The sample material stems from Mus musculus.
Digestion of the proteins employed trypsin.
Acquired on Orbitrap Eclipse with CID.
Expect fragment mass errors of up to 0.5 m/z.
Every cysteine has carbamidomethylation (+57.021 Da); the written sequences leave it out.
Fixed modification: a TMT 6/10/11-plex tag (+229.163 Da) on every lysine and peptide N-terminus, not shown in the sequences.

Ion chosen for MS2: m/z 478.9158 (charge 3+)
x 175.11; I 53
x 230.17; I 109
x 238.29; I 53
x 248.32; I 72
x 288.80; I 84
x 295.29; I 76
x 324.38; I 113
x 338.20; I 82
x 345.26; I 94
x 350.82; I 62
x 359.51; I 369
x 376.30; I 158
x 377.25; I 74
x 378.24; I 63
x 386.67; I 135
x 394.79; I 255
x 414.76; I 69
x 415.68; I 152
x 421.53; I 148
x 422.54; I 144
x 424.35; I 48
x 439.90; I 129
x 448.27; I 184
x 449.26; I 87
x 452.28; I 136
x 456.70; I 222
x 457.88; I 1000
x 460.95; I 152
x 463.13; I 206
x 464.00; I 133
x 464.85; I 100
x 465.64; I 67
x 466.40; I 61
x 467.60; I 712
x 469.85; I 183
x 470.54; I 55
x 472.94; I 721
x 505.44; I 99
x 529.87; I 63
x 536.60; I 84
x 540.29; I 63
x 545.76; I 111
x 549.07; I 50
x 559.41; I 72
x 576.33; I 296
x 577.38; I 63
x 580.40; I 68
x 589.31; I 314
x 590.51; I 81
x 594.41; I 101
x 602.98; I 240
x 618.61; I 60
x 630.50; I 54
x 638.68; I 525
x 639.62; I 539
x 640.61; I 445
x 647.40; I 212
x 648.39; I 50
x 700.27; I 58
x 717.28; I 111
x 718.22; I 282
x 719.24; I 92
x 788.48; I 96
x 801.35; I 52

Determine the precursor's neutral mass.
A neutral mass of 1433.726 Da follows from (m/z − 1.00728) × 3.

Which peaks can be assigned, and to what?
175.11 [y1] | 238.29 [y3++] | 288.80 [y4++] | 324.38 [y5++] | 338.20 [y2] | 345.26 [b1] | 359.51 [y6++] | 394.79 [b5++] | 448.27 [a2] | 472.94 [precursor-H2O+++] | 545.76 [y9++] | 576.33 [y4] | 577.38 [y4 isotope] | 589.31 [b3] | 590.51 [b3 isotope] | 647.40 [y5] | 648.39 [y5 isotope] | 717.28 [b4] | 718.22 [y6] | 719.24 [y6 isotope] | 788.48 [b5]

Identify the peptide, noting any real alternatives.
DMLQAATHYR
Chance of being right: 0.99

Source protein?
Nuclear pore complex protein Nup133 (Nup133, Q8R0G9), residues 733 to 742.

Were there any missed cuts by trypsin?
No, none.

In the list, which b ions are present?
b1, b3, b4 and b5.

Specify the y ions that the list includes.
y1, y2, y3, y4, y5, y6 and y9.